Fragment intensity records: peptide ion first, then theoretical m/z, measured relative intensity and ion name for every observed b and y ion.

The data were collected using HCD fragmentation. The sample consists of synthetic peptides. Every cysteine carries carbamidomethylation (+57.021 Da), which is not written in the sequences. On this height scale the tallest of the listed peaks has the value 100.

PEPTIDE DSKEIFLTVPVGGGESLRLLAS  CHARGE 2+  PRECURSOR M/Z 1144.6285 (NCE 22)
• 331.161 4% b3
• 460.204 7% b4
• 559.356 4% y5
• 573.288 18% b5
• 720.356 13% b6
• 759.472 5% y7
• 833.440 23% b7
• 934.488 17% b8
• 943.505 4% b18++
• 1000.047 6% b19++
• 1002.558 3% y10
• 1033.556 65% b9
• 1043.599 4% y20++
• 1056.589 26% b20++
• 1059.579 9% y11
• 1087.115 38% y21++
• 1092.107 40% b21++
• 1229.678 4% b11
• 1255.700 100% y13
• 1354.769 12% y14
• 1455.817 10% y15

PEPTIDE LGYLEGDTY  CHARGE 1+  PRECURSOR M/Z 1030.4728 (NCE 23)
• 171.113 1% b2
• 182.081 1% y1
• 283.129 5% y2
• 334.176 41% b3
• 398.156 1% y3
• 447.260 25% b4
• 455.177 3% y4
• 576.303 89% b5
• 584.220 72% y5
• 633.324 24% b6
• 697.304 45% y6
• 748.351 100% b7
• 849.399 82% b8
• 860.367 19% y7
• 917.389 4% y8

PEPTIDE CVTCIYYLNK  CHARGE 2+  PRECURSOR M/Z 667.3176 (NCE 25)
• 147.113 4% y1
• 260.106 38% b2
• 261.156 12% y2
• 361.154 14% b3
• 374.240 10% y3
• 487.244 1% y7++
• 521.185 5% b4
• 537.303 13% y4
• 537.768 6% y8++
• 634.269 5% b5
• 700.366 24% y5
• 797.332 4% b6
• 813.451 13% y6
• 960.395 3% b7
• 973.481 23% y7
• 1073.479 2% b8
• 1074.529 100% y8
• 1173.597 3% y9
• 1187.522 1% b9

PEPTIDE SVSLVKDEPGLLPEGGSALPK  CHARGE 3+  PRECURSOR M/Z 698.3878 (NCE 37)
• 147.113 27% y1
• 187.108 24% b2
• 244.166 100% y2
• 274.140 12% b3
• 357.250 18% y3
• 387.224 14% b4
• 428.232 33% y9++
• 428.287 4% y4
• 486.292 10% b5
• 572.340 3% y6
• 629.362 25% y7
• 729.414 10% b7
• 740.388 7% y15++
• 758.404 16% y8
• 855.457 61% y9
• 858.457 14% b8
• 968.541 4% y10
• 1012.531 28% b10
• 1125.615 12% b11
• 1238.699 5% b12

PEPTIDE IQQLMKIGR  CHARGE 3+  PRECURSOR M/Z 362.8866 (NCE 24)
• 175.119 22% y1
• 232.140 41% y2
• 237.163 4% y4++
• 242.150 27% b2
• 302.684 10% y5++
• 345.224 60% y3
• 359.226 19% y6++
• 370.208 17% b3
• 423.255 40% y7++
• 473.319 56% y4
• 483.293 4% b4
• 487.284 100% y8++
• 604.360 43% y5
• 717.444 49% y6

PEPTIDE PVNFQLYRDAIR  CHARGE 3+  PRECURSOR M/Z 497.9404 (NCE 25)
• 175.119 3% y1
• 197.128 19% b2
• 288.203 1% y2
• 311.171 4% b3
• 315.688 1% y5++
• 359.240 4% y3
• 397.219 2% y6++
• 453.761 2% y7++
• 458.240 1% b4
• 474.267 1% y4
• 509.777 1% b8++
• 517.791 5% y8++
• 567.291 1% b9++
• 586.298 1% b5
• 591.325 12% y9++
• 602.809 1% b10++
• 648.346 100% y10++
• 659.351 1% b11++
• 697.881 33% y11++
• 699.382 1% b6
• 1018.547 1% b8
• 1204.611 1% b10

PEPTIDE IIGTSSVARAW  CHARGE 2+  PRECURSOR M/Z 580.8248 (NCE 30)
• 205.097 3% y1
• 227.175 34% b2
• 276.134 2% y2
• 284.197 8% b3
• 301.674 1% y5++
• 345.190 1% y6++
• 385.245 3% b4
• 388.706 1% y7++
• 432.235 3% y3
• 439.230 1% y8++
• 443.261 1% b9++
• 467.741 1% y9++
• 472.277 1% b5
• 478.780 1% b10++
• 503.272 11% y4
• 524.283 2% y10++
• 559.309 1% b6
• 602.341 7% y5
• 689.373 13% y6
• 776.405 21% y7
• 877.453 8% y8
• 885.515 1% b9
• 934.474 100% y9
• 956.552 1% b10
• 1047.558 8% y10

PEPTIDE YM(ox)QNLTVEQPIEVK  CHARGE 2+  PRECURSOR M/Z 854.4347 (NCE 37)
• 147.113 23% y1
• 246.181 28% y2
• 311.106 44% b2
• 375.224 22% y3
• 439.165 11% b3
• 488.308 6% y4
• 553.208 8% b4
• 585.361 100% y5
• 666.292 5% b5
• 713.419 5% y6
• 842.462 17% y7
• 941.530 14% y8
• 1042.578 22% y9
• 1155.662 7% y10
• 1269.705 5% y11
• 1397.763 2% y12